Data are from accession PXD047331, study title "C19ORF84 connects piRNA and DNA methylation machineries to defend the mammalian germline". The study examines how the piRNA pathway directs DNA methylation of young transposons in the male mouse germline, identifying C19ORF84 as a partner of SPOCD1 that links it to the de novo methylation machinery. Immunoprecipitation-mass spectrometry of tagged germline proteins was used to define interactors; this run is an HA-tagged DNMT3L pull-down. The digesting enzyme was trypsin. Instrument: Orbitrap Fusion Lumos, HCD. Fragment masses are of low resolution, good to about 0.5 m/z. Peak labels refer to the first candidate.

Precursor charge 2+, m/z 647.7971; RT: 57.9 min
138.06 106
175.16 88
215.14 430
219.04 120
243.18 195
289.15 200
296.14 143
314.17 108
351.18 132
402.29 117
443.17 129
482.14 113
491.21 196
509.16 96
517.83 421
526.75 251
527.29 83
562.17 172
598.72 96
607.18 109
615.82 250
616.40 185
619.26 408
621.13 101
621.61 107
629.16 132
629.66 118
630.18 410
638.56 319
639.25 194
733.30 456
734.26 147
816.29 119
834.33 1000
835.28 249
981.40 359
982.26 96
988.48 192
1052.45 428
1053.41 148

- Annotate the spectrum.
  175.16 -> y1 | 215.14 -> a2 | 243.18 -> b2 | 289.15 -> y2 | 296.14 -> b3-H2O | 314.17 -> b3 | 402.29 -> y3 | 443.17 -> b4-H2O | 491.21 -> y8^2+ | 517.83 -> y9-H2O^2+ | 526.75 -> y9^2+ | 562.17 -> y4 or b5 | 619.26 -> y5 | 638.56 -> precursor-H2O^2+ | 733.30 -> y6 | 734.26 -> y6 isotope | 834.33 -> y7 | 835.28 -> y7 isotope | 981.40 -> y8 | 982.26 -> y8 isotope | 988.48 -> b9-H2O | 1052.45 -> y9 | 1053.41 -> y9 isotope

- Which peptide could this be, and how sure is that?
  EIAM[Oxidation]TNGC[Carbamidomethyl]INR (very high)

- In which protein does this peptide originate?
  3'-5' exoribonuclease 1 (Eri1, Q7TMF2), residues 64 to 74.